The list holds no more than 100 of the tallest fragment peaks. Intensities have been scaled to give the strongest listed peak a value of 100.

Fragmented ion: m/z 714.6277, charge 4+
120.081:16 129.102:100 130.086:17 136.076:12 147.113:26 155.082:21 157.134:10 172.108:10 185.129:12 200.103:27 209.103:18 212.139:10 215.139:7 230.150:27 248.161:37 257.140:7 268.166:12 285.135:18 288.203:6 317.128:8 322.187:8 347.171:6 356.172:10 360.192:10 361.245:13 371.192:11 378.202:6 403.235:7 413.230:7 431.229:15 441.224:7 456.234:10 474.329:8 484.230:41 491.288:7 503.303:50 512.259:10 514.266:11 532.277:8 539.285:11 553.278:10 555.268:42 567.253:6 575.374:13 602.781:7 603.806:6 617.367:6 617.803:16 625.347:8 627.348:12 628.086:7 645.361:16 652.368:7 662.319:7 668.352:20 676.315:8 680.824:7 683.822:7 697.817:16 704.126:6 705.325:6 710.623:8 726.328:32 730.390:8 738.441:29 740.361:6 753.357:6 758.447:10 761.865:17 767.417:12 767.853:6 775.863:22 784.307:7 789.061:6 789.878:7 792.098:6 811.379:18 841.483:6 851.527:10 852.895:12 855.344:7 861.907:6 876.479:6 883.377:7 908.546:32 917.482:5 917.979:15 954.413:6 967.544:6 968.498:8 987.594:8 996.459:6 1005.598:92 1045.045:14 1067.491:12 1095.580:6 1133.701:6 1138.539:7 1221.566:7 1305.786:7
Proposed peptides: {"(carb)-GVFHAIVSGGHEC(cam)GVATKPGIYTLLTK": 0.99}
Monoisotopic mass: 2854.4800 Da
Precursor mass error: +0.6 ppm
Intensity explained: 74%
Species: Homo sapiens
Observed mass: 2854.482 Da
Fragment matches: Imm-F at 120.081, y1-H2O at 129.102, y1-NH3 at 130.086, Imm-Y at 136.076, y1 at 147.113, internal PG at 155.082, internal AI-CO at 157.134, a2 at 172.108, internal AI at 185.129, b2 at 200.103, internal HA at 209.103, internal TL at 215.139, y2-H2O at 230.150, y2 at 248.161, internal FH-CO at 257.140, internal PGI at 268.166, internal FH at 285.135, internal C(cam)GV at 317.128, internal HAI at 322.187, b3 at 347.171, internal FHA at 356.172, internal IYT-H2O at 360.192, y3 at 361.245, internal IYT at 378.202, internal PGIY at 431.229, a4 at 456.234, y4 at 474.329, b4 at 484.230, internal IYTL at 491.288, y9²⁺ at 503.303, internal PGIYT at 532.277, b11²⁺ at 553.278, b5 at 555.268, y5 at 575.374, b12²⁺ at 617.803, y24⁴⁺ at 628.086, internal PGIYTL at 645.361, b6 at 668.352, b13²⁺ at 697.817, b14²⁺ at 726.328, y6 at 738.441, b7 at 767.417, b15²⁺ at 775.863, b16²⁺ at 811.379, y7 at 851.527, b17-H2O²⁺ at 852.895, b17²⁺ at 861.907, y8 at 908.546, b10 at 968.498, y9-H2O at 987.594, y9 at 1005.598, y20²⁺ at 1045.045, y10 at 1133.701, y12 at 1305.786

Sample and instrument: Species of origin: Homo sapiens. Conditions of this sample: clinical group: histologically normal; time: adult; material: CD4+ T cells; extract: basic reversed-phase peptide fractionation; method: basic reversed-phase fractionation, LTQ Orbitrap Elite; fraction: 02. Protease for the digest: trypsin. Fragmentation was carried out by HCD.